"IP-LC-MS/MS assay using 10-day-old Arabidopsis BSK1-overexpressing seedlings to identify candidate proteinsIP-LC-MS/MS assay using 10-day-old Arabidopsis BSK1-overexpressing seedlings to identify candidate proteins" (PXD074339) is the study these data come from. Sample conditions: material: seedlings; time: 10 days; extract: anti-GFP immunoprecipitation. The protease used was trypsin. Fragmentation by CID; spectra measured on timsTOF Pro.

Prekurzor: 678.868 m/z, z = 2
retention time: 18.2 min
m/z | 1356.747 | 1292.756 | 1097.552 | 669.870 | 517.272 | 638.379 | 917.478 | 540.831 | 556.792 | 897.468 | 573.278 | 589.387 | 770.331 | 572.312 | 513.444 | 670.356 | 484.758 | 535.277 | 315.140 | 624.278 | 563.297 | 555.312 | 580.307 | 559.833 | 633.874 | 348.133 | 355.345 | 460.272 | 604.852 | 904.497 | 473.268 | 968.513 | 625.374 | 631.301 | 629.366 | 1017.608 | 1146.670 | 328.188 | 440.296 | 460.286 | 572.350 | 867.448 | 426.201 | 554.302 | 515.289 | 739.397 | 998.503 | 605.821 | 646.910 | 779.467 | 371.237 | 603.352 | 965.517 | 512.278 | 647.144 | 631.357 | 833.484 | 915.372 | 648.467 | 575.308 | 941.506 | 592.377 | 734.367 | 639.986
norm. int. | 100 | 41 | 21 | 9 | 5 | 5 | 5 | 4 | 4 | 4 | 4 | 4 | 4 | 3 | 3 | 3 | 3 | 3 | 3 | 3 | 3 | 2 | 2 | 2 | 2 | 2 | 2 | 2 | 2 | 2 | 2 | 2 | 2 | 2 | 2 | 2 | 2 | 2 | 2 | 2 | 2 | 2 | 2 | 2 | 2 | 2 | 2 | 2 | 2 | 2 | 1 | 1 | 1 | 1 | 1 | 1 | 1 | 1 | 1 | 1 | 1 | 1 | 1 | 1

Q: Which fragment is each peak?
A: p (1356.747); b9 (1097.552); p-H2O²⁺ (669.870); b7 (897.468); p-NH3²⁺ (670.356); b8²⁺ (484.758); y9-NH3²⁺ (563.297); y4 (460.272); b8 (968.513); b10²⁺ (605.821); y3-H2O (371.237); b5 (631.357)

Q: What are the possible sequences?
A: TLLM(ox)RHEAELK, probability 0.95

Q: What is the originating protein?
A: Stromal processing peptidase, chloroplastic (SPP, Q9FIH8), residues 1155 to 1165 (other genes whose proteins hold it: 3).

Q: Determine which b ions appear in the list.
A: b5, b7, b8, b9 and b10.